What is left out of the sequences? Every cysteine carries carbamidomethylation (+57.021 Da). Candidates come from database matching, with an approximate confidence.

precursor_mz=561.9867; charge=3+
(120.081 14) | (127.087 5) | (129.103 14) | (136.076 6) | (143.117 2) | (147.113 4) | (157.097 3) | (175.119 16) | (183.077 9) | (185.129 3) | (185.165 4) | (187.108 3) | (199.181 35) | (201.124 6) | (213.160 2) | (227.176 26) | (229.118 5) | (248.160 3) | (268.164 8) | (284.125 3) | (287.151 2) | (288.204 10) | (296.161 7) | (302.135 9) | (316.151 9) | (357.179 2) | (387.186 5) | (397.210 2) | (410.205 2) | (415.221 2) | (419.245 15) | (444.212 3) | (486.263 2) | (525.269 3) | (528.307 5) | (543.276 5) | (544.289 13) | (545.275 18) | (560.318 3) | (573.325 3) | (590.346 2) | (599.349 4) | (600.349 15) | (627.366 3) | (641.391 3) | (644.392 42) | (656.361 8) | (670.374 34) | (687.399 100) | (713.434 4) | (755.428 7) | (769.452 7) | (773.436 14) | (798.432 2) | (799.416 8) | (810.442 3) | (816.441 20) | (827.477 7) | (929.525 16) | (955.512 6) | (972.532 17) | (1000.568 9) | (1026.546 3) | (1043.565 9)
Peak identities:
* 129.103 = GV-CO internal
* 157.097 = GV internal
* 175.119 = y1
* 185.129 = LA internal
* 185.165 = LV-CO internal
* 187.108 = VS internal
* 199.181 = a2
* 201.124 = DL-CO internal
* 213.160 = LV internal
* 227.176 = b2
* 229.118 = DL internal
* 284.125 = VSD-H2O internal
* 288.204 = y2
* 302.135 = VSD internal
* 316.151 = SDL internal
* 357.179 = DLAG internal
* 387.186 = SDLA internal
* 415.221 = LVSD internal
* 419.245 = y3
* 528.307 = b5
* 573.325 = y4-NH3
* 590.346 = y4
* 641.391 = b6
* 670.374 = y5-NH3
* 687.399 = y5
* 755.428 = b14^2+
* 769.452 = b8
* 798.432 = y6-H2O
* 799.416 = y6-NH3
* 816.441 = y6
* 955.512 = y8-NH3
* 972.532 = y8
* 1026.546 = y9-NH3
* 1043.565 = y9
Assignment: LLVSDLAGVEPK(+43.01)MLR (0.90)
Mods: carbamylation on K12
Precursor mass error: -0.4 ppm
Intensity explained: 63%
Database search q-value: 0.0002
Neutral mass: 1682.938 Da

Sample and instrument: The sample material stems from Enterobacter cloacae. Sample details: strain: ATCC 23355; material: cell lysate; extract: streptavidin enrichment of click-labelled proteins. The protein sample was treated with trypsin for digestion. Tandem mass spectra were obtained on Q Exactive Plus. The software merged each recognised isotope cluster into one peak at charge 1.